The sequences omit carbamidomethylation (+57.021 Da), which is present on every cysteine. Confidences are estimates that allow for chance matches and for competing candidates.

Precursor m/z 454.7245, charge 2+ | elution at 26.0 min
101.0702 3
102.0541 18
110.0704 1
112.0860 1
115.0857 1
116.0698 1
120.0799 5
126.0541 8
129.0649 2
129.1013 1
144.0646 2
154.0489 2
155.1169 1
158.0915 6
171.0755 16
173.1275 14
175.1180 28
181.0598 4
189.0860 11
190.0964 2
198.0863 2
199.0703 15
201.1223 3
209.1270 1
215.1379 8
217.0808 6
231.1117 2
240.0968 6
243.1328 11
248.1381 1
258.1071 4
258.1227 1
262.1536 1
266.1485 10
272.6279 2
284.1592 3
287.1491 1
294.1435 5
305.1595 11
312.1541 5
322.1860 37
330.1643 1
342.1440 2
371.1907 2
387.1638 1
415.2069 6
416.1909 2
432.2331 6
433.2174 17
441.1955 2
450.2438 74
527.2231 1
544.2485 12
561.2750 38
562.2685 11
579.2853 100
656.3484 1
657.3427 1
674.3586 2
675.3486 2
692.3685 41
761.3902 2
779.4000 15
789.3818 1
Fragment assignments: immonium Q (101.0702), a1 (102.0541), immonium R-NH3 (112.0860), immonium F (120.0799), y1-NH3 (158.0915), internal-SL-CO (173.1275), y1 (175.1180), a2 (189.0860), b2-H2O (199.0703), internal-SL (201.1223), internal-LE-CO (215.1379), b2 (217.0808), internal-EQ-H2O (240.0968), internal-LE (243.1328), internal-EQ (258.1071), y2-NH3 (305.1595), b3-H2O (312.1541), y2 (322.1860), b3 (330.1643), internal-LEQ (371.1907), y3-H2O (432.2331), y3-NH3 (433.2174), b4-H2O (441.1955), y3 (450.2438), y4-H2O (561.2750), y4 (579.2853), y5-H2O (674.3586), y5-NH3 (675.3486), y5 (692.3685), y6-H2O (761.3902), y6 (779.4000)
Assignment: ESLEQFR (firm)
PTMs: none
Molecular formula: C39H61N11O14
Calculated monoisotopic mass: 907.4399 Da
Explained intensity: 82%
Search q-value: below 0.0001
Protein match: Phenylalanine--tRNA ligase alpha subunit (pheS, A5FLW1)
Residues: 21-27
Neutral mass: 907.434 Da
Order not fixed by the main ion series: none

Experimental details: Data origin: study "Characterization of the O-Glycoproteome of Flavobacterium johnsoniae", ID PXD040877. The specimen is from Flavobacterium johnsoniae UW101. For digestion, trypsin was used. Instrument = Orbitrap Fusion Lumos.